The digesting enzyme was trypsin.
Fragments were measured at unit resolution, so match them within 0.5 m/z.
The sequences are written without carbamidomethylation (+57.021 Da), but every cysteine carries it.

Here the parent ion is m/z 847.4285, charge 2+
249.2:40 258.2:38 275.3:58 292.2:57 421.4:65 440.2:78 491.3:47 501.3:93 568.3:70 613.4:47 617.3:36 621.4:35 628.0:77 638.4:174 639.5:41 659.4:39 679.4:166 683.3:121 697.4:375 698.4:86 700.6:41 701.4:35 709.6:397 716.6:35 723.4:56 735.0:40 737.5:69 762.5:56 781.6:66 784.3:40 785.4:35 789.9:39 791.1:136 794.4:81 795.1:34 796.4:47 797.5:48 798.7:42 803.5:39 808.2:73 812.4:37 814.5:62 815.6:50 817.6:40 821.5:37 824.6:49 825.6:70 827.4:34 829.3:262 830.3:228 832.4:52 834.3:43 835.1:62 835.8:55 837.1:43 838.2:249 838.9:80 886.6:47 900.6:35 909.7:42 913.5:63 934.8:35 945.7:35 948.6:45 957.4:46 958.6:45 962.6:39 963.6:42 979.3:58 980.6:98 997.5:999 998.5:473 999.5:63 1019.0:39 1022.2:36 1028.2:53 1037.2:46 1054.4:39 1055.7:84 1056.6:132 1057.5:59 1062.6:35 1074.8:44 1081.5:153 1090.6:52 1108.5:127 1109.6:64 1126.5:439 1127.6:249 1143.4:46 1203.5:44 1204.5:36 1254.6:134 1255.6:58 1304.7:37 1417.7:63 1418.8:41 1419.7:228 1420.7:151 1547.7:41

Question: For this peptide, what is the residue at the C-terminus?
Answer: Lysine (K)

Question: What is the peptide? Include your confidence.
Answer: LYYKEPYVFTDQK
Assignment confidence: confident, 99%

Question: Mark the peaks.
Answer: 249.2 -> a2; 258.2 -> y2-NH3; 275.3 -> y2; 440.2 -> b3; 491.3 -> y4; 568.3 -> b4; 638.4 -> y5; 639.5 -> y5 13C; 679.4 -> b5-H2O; 697.4 -> b5; 698.4 -> b5 13C; 709.6 -> y11++; 791.1 -> y12++; 794.4 -> b6; 838.2 -> precursor-H2O++; 957.4 -> b7; 997.5 -> y8; 998.5 -> y8 13C; 1056.6 -> b8; 1057.5 -> b8 13C; 1108.5 -> y9-H2O; 1109.6 -> y9-H2O 13C; 1126.5 -> y9; 1127.6 -> y9 13C; 1254.6 -> y10; 1255.6 -> y10 13C; 1304.7 -> b10; 1417.7 -> y11; 1418.8 -> y11 13C; 1419.7 -> b11; 1420.7 -> b11 13C; 1547.7 -> b12

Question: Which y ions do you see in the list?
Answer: y2, y4, y5, y8, y9, y10, y11 and y12.

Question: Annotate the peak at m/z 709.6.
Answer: You are looking at y11++ at m/z 709.6, which corresponds to the last 11 residues (YKEPYVFTDQK), charge 2+.